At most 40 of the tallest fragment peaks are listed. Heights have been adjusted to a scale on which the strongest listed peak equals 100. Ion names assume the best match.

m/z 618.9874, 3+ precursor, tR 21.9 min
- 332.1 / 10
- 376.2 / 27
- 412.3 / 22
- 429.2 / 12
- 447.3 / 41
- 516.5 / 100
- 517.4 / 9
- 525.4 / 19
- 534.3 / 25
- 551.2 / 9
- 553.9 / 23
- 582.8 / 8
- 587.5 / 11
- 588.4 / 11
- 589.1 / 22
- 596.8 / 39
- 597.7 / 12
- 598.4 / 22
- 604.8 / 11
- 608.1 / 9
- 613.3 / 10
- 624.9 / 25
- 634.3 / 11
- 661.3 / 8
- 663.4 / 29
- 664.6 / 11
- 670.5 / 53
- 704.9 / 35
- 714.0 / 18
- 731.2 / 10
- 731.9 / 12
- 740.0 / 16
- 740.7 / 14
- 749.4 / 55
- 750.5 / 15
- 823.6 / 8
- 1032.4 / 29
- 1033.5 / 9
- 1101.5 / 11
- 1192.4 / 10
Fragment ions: 376.2 = y1, 412.3 = y5++, 447.3 = y2, 516.5 = y3 or b7++, 553.9 = y8++, 596.8 = b8++, 613.3 = parent-H2O+++, 634.3 = b3, 661.3 = b9-H2O++, 663.4 = y4, 664.6 = y4 M+1, 670.5 = b9++, 704.9 = b10++, 731.9 = y11++, 749.4 = b4, 750.5 = b4 M+1, 823.6 = y5, 1032.4 = b7, 1033.5 = b7 M+1, 1192.4 = b8
Peptide call: [+229.1629]-YQIDPDAC[+57.0215]FS[-18.0106]AK[+229.1629] [0.65]

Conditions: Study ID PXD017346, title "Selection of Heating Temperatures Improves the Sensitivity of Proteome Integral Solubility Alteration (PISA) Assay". Sample organism: Homo sapiens. Recorded for this sample: material: cell line lysate. Protease: trypsin. Fragmentation was carried out by CID, with Orbitrap Fusion as the instrument. Fragment tolerance: 0.5 m/z.